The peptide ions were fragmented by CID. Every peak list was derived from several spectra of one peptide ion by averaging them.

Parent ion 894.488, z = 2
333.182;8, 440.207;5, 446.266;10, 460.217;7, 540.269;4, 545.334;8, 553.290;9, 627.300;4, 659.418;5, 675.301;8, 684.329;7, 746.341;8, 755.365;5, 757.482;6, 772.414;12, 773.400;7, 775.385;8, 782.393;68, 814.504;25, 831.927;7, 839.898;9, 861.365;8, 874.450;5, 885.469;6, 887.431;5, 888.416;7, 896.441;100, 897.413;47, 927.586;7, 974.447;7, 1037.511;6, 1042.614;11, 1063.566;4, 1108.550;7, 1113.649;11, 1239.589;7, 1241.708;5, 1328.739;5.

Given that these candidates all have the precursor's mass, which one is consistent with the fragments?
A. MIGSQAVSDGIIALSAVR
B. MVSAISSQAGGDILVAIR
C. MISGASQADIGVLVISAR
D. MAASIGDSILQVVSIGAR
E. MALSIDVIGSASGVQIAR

MISGASQADIGVLVISAR, option C. In terms of matched b and y ions, the counts are 2 for A, 0 for B, 16 for C, 0 for D and 0 for E.

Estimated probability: 0.99
Fragment ions: 333.182 y_3+ | 446.266 y_4+ | 460.217 b_5+ | 545.334 y_5+ | 675.301 b_7+ | 746.341 b_8+ | 757.482 y_7+ | 772.414 y_16++ | 814.504 y_8+ | 861.365 b_9+ | 885.469 prec-H2O++ | 927.586 y_9+ | 974.447 b_10+ | 1042.614 y_10+ | 1113.649 y_11+ | 1241.708 y_12+ | 1328.739 y_13+